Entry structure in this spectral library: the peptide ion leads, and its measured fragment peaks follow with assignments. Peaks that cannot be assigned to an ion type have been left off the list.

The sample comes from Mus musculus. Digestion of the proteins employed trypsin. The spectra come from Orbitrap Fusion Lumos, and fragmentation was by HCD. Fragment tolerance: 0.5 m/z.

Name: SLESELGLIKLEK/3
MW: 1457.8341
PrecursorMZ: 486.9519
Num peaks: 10
147.10 9 y1
173.11 100 a2
201.12 35 b2
276.06 3 y2
517.36 4 y4
630.35 12 y5
743.44 2 y6
800.50 10 y7
801.43 4 y7 iso1
913.52 3 y8
Probability correct: 0.99

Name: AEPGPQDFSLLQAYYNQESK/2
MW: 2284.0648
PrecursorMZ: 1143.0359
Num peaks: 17
147.00 36 y1
234.07 26 y2
337.09 20 b4-H2O
355.09 26 b4
363.11 19 y3
474.04 18 y4-NH3
491.21 41 y4
562.30 18 b6-H2O
580.06 33 b6
605.01 42 y5
768.28 100 y6
769.33 26 y6 iso1
842.25 74 b8
843.27 19 b8 iso1
931.22 56 y7
932.33 35 y7 iso1
1002.39 28 y8
Probability correct: 0.98

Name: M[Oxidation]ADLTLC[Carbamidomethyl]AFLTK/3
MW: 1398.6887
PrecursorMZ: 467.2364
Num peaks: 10
120.14 17 imm F
129.10 24 y1-H2O
147.22 16 y1
331.22 10 b6++
343.23 20 y3-H2O
361.14 100 y3
362.23 24 y3 iso1
411.09 31 b7++
579.34 9 y5
739.40 5 y6
Probability correct: 0.99

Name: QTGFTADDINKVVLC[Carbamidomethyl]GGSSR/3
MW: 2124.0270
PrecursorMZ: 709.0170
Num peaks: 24
120.07 55 imm F
175.12 19 y1 or y3++
230.07 23 b2
389.14 18 y4-NH3
417.14 13 b4-NH3
463.16 39 y5
464.33 14 y5 iso1
518.16 16 b5-NH3
532.00 20 y10++ or b10++
623.19 62 y6
624.19 25 y6 iso1
645.34 30 y12++
736.28 70 y7
737.27 28 y7 iso1
760.30 26 y14++
796.17 74 y15++
817.38 17 y8-H2O
818.30 26 b8-H2O or y8-NH3
835.32 100 y8
846.66 97 y16++
931.37 20 b9-H2O
934.43 42 y9
935.41 17 y9 iso1
948.43 43 y18++
Probability correct: 0.99

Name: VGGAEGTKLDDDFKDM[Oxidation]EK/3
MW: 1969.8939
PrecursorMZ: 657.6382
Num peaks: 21
120.06 8 imm F
129.13 24 a2 or y1-H2O
147.04 24 y1
157.13 12 b2
214.09 12 b3
285.10 7 b4
407.32 29 b9++ or y6++
522.32 15 b11++ or y8++
538.27 13 y4
605.71 38 y16+++
624.78 100 y17+++
636.59 27 y10++
666.23 8 y5
700.38 12 b8 or y11++
750.90 7 y12++
779.57 41 y13++
844.12 33 y14++
879.63 14 y15++
908.09 31 y16++
928.44 16 y7 or b10
936.70 96 y17++
Probability correct: 0.99